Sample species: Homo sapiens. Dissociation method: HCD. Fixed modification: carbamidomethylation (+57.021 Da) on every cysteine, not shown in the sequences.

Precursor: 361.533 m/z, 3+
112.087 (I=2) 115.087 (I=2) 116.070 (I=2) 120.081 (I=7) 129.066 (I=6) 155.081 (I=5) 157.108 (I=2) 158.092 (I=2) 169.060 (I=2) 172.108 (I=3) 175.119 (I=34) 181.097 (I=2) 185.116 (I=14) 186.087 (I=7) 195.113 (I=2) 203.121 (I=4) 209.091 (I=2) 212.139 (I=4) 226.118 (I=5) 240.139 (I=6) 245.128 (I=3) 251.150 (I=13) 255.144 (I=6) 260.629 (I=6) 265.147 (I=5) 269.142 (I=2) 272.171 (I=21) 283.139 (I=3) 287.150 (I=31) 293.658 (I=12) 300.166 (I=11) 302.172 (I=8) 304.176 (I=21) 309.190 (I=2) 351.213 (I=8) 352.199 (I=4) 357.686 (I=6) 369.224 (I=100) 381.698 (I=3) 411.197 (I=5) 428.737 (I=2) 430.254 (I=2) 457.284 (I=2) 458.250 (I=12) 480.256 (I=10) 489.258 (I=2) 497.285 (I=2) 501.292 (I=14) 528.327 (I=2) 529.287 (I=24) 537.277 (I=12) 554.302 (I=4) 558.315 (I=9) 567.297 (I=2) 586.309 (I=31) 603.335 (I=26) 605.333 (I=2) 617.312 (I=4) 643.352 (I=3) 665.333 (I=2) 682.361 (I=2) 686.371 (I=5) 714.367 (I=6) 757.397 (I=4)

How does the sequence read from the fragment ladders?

The uncharged mass of the precursor at m/z 361.533 (3+) is 1081.577 Da.

Series: y; read from: C-terminus; start: water plus a proton (19.018):
y1 175.119: +156.101 = R
y2 272.171: +97.052 = P
y3 369.224: +97.053 = P
y4 497.285: +128.061 = Q
y5 554.302: +57.017 = G
y? 682.361: +128.059 = a gap that may be Q, or A + G (this step gives no order)
From the last y ion up to MH+: 400.22 = residues left unassigned

The b ladder begins at 1.007 (a proton) and is read from the N-terminus:
b2 304.176: +303.169 = a gap that may be F + R (this step gives no order)
b4 458.250: +154.074 = a gap that may be G + P (this step gives no order)
b5 529.287: +71.037 = A
b6 586.309: +57.022 = G
b7 714.367: +128.058 = Q
Step from the final b ion to the whole peptide (MH+ - H2O): 350.21 = residues left unassigned

Given the precursor mass, the b ion at 304.176 and the y ion at 682.361 break bonds that are 97.05 apart: P
Given the precursor mass, the b ion at 458.250 and the y ion at 682.361 break bonds that are 57.02 apart: G

These steps get as far as [303.169]PGAGQPPR, leaving the gaps open.

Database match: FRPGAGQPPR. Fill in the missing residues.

- FR: calculated 303.170, observed 303.169
Whole peptide: calculated 1081.578 Da, measured 1081.577.

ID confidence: confident
Annotation: imm. R-NH3 112.09 | imm. F 120.08 | int. GA 129.07 | int. PG 155.08 | y1-H2O 157.11 | y1-NH3 158.09 | y1 175.12 | y3^2 185.12 | int. GQ 186.09 | int. PP 195.11 | int. QP 226.12 | y2-NH3 255.14 | b5^2 265.15 | y5-NH3^2 269.14 | y2 272.17 | int. GQP 283.14 | b2-NH3 287.15 | b6^2 293.66 | b2 304.18 | y3-H2O 351.21 | y3-NH3 352.20 | b7^2 357.69 | y3 369.22 | y8-NH3^2 381.70 | int. PGAGQ 411.20 | a4 430.25 | b4 458.25 | y4-NH3 480.26 | y4 497.29 | a5 501.29 | b5 529.29 | y5-NH3 537.28 | y5 554.30 | a6 558.32 | b6 586.31 | y7-NH3 665.33 | y7 682.36 | a7 686.37 | b7 714.37